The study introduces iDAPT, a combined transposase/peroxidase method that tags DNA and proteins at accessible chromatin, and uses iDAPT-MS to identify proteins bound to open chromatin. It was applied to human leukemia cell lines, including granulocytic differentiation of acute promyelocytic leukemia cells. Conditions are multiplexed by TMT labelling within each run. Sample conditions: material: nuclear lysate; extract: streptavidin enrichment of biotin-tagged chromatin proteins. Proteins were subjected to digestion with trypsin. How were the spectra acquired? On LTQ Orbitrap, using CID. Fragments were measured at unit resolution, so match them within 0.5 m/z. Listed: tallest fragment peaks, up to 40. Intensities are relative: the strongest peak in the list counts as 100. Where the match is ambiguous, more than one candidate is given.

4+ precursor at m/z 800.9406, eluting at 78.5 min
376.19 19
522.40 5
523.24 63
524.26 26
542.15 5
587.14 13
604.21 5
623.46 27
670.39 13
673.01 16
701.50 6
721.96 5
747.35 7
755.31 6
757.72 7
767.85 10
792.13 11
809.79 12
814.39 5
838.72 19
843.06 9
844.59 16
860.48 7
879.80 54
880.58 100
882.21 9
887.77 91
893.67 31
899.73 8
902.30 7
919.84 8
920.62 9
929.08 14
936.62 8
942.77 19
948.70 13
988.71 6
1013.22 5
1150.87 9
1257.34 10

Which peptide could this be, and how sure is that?
(tmt)-LVGTFIQQEVGK(tmt)PEDEASGSFFK(tmt)
Est. probability: 0.99
Not ruled out: nothing close

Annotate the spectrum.
m/z 376.19: y1
m/z 523.24: y2
m/z 524.26: y2 13C
m/z 623.46: b9++
m/z 670.39: y3
m/z 701.50: b11++
m/z 721.96: y11++
m/z 747.35: b5
m/z 814.39: y5
m/z 860.48: b6
m/z 879.80: b12++
m/z 988.71: b7
m/z 1150.87: b17++
m/z 1257.34: b20-H2O++